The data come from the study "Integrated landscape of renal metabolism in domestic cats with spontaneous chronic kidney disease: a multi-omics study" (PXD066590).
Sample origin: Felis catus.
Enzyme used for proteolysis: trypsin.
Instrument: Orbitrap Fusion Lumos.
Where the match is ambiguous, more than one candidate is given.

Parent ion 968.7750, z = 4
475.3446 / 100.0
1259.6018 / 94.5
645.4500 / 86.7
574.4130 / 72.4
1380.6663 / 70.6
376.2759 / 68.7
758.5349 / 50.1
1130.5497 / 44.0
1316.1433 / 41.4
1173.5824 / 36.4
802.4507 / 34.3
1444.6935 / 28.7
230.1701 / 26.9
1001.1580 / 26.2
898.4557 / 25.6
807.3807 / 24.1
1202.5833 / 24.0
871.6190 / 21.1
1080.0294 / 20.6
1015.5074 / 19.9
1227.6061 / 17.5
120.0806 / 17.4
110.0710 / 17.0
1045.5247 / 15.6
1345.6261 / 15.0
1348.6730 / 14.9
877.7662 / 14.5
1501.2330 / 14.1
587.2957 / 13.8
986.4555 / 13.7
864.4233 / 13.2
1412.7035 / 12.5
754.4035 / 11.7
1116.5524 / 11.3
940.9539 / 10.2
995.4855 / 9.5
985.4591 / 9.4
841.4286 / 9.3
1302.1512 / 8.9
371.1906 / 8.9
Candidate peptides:
1. [TMT6plex]-YM[Oxidation]TISGFQIEETIDRETSGNLEQLLLAVVK[TMT6plex] - 99%
Precursor error: +0.4 ppm
Share of listed intensity explained: 77%
Bonds covered: 19 of 29
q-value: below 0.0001
From protein: Annexin (ANXA5, A0ABI7XV86)
Taxon: Felis catus
Neutral mass: 3871.071 Da
Matched peaks: 376.2759 (y1), 475.3446 (y2), 574.4130 (y3), 645.4500 (y4), 758.5349 (y5), 871.6190 (y6), 754.4035 (b4), 841.4286 (b5), 898.4557 (b6), 1045.5247 (b7), 1173.5824 (b8), 1015.5074 (b15++), 1080.0294 (b16++), 1130.5497 (b17++), 1202.5833 (b19++), 1259.6018 (b20++), 1316.1433 (b21++), 1380.6663 (b22++), 1444.6935 (b23++), 1501.2330 (b24++), 371.1906 (int QIE), 120.0806 (imm F), 230.1701 (cleaved tag)